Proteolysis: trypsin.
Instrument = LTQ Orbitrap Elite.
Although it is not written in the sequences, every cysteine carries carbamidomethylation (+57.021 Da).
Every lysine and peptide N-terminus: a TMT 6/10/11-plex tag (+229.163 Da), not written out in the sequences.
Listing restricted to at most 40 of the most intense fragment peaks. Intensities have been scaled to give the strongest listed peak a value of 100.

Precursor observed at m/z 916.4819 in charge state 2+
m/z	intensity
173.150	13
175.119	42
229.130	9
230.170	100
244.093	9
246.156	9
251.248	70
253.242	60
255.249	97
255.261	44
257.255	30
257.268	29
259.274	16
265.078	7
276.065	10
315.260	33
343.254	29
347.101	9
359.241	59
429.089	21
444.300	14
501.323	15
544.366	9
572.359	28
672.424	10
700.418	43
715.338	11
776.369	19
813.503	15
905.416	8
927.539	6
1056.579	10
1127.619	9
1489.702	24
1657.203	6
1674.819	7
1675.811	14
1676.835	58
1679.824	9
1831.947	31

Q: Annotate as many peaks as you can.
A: 175.119 y1+, 246.156 y2+, 359.241 y3+, 776.369 y7+, 905.416 y8+, 1489.702 y14+, 343.254 b1+, 444.300 b2+, 501.323 b3+, 572.359 b4+, 700.418 b5+, 813.503 b6+, 927.539 b7+, 1056.579 b8+, 1127.619 b9+, 229.130 y2-NH3+, 315.260 a1+, 544.366 a4+, 672.424 a5+, 1831.947 precursor+, 347.101 internal-ACD, 230.170 cleaved tag

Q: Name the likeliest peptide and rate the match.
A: LTGAQINEAACDLAR, probability 0.99

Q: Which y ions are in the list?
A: y1, y2, y3, y7, y8 and y14.

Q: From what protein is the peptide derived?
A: Betaine--homocysteine S-methyltransferase 1-like (A0A3Q2CUE2), residues 92 to 106 (not unique: other genes encoding it, 2).